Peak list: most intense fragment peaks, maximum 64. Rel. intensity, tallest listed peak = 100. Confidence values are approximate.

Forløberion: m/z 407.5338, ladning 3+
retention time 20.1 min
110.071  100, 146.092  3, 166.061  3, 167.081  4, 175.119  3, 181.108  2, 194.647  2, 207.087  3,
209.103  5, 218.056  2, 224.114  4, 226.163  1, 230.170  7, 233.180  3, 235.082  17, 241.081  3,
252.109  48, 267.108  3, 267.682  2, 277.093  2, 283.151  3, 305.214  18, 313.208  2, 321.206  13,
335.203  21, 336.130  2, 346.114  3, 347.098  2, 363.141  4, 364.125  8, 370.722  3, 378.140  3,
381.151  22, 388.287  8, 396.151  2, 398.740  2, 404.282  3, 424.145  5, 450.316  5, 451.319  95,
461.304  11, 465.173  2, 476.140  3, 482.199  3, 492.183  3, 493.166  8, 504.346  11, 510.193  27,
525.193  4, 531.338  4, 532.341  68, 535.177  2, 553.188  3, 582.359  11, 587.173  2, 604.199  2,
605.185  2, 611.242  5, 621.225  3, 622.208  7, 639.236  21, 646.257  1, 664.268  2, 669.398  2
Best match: NHEEEMK[TMTpro] - 98%
Modified residues: a TMTpro tag on K7
Monoisotopic mass: 1219.5828 Da
Bond coverage: 5 of 6
Neutral mass: 1219.580 Da
Assignments: {"imm. H": 110.071, "y1": 451.319, "b2": 252.109, "b4": 510.193, "b3": 381.151, "b5": 639.236, "tag ion": 305.214, "b2-NH3": 235.082, "y2": 582.359, "b4-NH3": 493.166, "b3-NH3": 364.125, "b5-NH3": 622.208, "a5": 611.242, "b3-H2O": 363.141, "HEEE internal": 525.193, "a2": 224.114, "b5-H2O": 621.225, "a4": 482.199, "b4-H2O": 492.183, "HE internal": 267.108, "HEE-H2O internal": 378.140, "HEE internal": 396.151, "y1++": 226.163}

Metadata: This sample is of Homo sapiens origin. Cleaved with trypsin. Precursors were fragmented using HCD; instrument: Orbitrap Exploris 480.